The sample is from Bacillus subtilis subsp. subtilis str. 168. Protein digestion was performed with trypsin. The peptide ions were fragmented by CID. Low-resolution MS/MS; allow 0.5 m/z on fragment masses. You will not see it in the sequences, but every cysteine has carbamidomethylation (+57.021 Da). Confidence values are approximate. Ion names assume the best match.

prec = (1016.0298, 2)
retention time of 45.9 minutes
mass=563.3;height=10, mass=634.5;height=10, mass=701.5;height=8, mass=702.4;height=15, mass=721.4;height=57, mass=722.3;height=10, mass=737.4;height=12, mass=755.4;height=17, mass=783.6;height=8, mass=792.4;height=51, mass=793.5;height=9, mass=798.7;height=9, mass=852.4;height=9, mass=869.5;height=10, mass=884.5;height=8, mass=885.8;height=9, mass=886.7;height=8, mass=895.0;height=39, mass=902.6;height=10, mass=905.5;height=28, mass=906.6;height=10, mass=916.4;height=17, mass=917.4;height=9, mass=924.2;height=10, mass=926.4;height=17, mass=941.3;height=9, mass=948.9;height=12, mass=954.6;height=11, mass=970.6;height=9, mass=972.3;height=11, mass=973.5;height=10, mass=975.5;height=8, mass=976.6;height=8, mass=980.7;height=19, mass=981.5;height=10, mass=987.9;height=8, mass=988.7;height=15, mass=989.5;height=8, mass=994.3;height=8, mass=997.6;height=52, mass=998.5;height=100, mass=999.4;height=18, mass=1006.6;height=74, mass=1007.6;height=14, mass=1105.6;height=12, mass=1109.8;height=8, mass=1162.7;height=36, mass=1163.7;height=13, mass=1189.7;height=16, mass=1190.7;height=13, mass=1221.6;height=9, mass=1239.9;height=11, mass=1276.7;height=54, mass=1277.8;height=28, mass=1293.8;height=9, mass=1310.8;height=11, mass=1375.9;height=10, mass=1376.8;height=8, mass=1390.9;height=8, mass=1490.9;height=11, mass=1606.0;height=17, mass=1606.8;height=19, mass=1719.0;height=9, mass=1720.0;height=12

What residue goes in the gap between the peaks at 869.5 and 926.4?
Peak-to-peak difference 56.9; matches glycine (G), residue mass 57.0.

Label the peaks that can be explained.
y5 563.3; y7 721.4; y7 isotope 722.3; b7-18 737.4; b7 755.4; y8 792.4; y8 isotope 793.5; b8-17 852.4; b8 869.5; y9 905.5; y9 isotope 906.6; y18^2 916.4; b9 926.4; y19^2 980.7; a10 997.6; y10 1006.6; y10 isotope 1007.6; y11 1105.6; y12 1162.7; y12 isotope 1163.7; b12-18 1221.6; y13 1276.7; y13 isotope 1277.8; b13 1310.8; y14 1375.9; y14 isotope 1376.8; y15 1490.9; y16 1606.0; y16 isotope 1606.8; y17 1719.0; y17 isotope 1720.0

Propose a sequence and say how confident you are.
AQIIDDVNGVTLASASTLDK
ID confidence: very high, 99%

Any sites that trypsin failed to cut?
Count: 0.

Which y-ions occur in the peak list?
y5, y7, y8, y9, y10, y11, y12, y13, y14, y15, y16, y17, y18 and y19.

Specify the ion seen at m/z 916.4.
m/z 916.4 is identified as y18^2, representing the last 18 residues (IIDDVNGVTLASASTLDK), charge 2+.